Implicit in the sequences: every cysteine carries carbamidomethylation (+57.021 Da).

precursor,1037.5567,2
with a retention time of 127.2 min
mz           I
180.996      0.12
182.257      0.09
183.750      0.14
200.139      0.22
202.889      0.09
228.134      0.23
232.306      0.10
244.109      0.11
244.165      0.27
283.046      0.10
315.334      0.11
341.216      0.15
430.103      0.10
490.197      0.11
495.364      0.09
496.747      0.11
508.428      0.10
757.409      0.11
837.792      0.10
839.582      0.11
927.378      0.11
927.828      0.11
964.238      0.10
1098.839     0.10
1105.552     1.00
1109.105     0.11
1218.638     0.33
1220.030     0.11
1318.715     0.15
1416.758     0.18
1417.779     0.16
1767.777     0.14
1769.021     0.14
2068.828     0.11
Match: NILTSEVVIPNYDVEAGLK
How sure: 90%
Modifications: none
Elemental formula: C93H152N22O31
Precursor mass error: -0.3 ppm
Intensity explained: 38%
Bond coverage: 5 of 18
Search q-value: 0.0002
Protein: Apolipoprotein B (APOB, A0A671VIR8)
Location: 1040-1058
Taxon: Sparus aurata
Measured neutral mass: 2073.099 Da
What each peak is:
1105.552: y10
1218.638: y11 +I
228.134: b2 +NI
341.216: b3 +L
757.409: b7
200.139: a2

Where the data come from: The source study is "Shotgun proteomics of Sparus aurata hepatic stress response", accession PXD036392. Organism: Sparus aurata. Sample details: material: liver; trial: hypoxia; time: 48 h. Digest: trypsin. These spectra were measured on Q Exactive.